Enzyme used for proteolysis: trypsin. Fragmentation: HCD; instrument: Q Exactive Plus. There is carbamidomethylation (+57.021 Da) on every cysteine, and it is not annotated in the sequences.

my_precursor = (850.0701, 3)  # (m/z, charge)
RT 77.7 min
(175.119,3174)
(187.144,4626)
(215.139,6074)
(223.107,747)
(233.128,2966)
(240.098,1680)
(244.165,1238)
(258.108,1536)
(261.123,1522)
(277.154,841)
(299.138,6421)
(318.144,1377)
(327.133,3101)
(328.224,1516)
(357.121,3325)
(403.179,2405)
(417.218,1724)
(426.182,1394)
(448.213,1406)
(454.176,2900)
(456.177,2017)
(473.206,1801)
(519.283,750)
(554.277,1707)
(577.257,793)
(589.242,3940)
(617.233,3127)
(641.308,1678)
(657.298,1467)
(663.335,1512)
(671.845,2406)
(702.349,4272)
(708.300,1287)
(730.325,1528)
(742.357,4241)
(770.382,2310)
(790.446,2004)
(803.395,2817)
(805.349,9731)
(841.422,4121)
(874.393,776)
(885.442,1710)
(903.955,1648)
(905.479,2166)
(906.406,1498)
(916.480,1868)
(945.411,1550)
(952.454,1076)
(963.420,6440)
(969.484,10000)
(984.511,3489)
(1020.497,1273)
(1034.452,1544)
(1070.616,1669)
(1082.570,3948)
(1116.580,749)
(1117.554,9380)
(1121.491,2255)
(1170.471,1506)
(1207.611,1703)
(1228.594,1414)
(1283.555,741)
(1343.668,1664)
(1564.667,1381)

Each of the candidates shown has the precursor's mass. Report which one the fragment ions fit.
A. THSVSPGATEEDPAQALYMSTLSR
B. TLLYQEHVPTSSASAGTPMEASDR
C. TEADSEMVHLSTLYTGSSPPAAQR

Answer: B

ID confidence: confident
Matched peaks: 175.119 [y_1] | 448.213 [y_4] | 577.257 [y_5] | 708.300 [y_6] | 805.349 [y_7] | 403.179 [y_7 2+] | 906.406 [y_8] | 963.420 [y_9] | 1034.452 [y_10] | 1121.491 [y_11] | 1564.667 [y_16] | 215.139 [b_2] | 328.224 [b_3] | 885.442 [b_7] | 984.511 [b_8] | 945.411 [y_9-H2O] | 473.206 [y_9-H2O 2+] | 187.144 [a_2]